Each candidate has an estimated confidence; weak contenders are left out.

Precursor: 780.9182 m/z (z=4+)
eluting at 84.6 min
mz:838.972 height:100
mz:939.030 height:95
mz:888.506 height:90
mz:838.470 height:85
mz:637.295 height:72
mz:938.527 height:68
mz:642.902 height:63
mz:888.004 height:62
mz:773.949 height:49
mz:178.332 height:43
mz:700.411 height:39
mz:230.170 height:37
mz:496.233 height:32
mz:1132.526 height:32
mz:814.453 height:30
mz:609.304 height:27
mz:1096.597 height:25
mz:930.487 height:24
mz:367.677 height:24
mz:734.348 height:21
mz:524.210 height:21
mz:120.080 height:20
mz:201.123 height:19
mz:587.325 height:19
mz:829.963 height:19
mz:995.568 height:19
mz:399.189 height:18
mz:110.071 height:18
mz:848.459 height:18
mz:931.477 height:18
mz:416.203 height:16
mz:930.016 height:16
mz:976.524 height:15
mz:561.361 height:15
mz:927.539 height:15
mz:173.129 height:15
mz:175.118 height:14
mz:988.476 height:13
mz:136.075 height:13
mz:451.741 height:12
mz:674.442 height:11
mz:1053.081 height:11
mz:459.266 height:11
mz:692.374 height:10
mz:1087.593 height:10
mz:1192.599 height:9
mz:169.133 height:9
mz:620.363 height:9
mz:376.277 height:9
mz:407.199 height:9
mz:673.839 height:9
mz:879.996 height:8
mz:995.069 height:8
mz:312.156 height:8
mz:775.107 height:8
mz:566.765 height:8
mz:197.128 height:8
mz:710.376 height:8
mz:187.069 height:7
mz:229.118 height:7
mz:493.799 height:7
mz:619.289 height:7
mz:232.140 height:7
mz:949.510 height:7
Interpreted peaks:
175.118	y1
232.140	y2
459.266	y4
587.325	y5
700.411	y6
814.453	y7
927.539	y8
642.902	y9(2+)
773.949	y11(2+)
838.470	y12(2+)
888.004	y13(2+)
938.527	y14(2+)
995.069	y15(2+)
187.069	b2
524.210	b5
637.295	b6
734.348	b7
367.677	b7(2+)
416.203	b8(2+)
1132.526	b11
566.765	b11(2+)
673.839	b13(2+)
829.963	y12-17(2+)
930.016	y14-17(2+)
1087.593	y17-17(2+)
619.289	b6-18
407.199	b8-18(2+)
169.133	int PV-28
173.129	int TV-28
197.128	int PV
201.123	int TV
229.118	int DL
399.189	int PVSD
620.363	int FDK[TMT6plex]
110.071	immonium H
120.080	immonium F
230.170	intact tag
838.972	y12(2+) isotope
888.506	y13(2+) isotope
939.030	y14(2+) isotope
995.568	y15(2+) isotope
Peptide matches:
1) GEEAHLPPVSDLTVEFDK[TMT6plex]LNLQNIGR [99%]
PTMs: a TMT 6/10/11-plex tag on K18
Formula: C135[13C]4H223N36[15N]O44
Share of listed intensity explained: 77%
Bonds covered: 18 of 25
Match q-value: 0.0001
Source protein: Ankyrin repeat and LEM domain-containing protein 2 (ANKLE2, Q86XL3)
Taxon: Homo sapiens
Observed mass: 3119.644 Da

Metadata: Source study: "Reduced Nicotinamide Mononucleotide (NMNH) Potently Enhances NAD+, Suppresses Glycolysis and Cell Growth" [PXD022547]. The sample was prepared from Homo sapiens. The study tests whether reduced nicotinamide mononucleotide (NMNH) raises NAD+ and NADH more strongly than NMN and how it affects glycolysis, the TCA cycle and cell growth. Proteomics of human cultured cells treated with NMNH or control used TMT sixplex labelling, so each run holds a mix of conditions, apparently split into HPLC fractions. Experimental condition: material: cultured cells. Peptides were generated by digestion with trypsin. MS/MS on Orbitrap Fusion Lumos, fragmentation by HCD.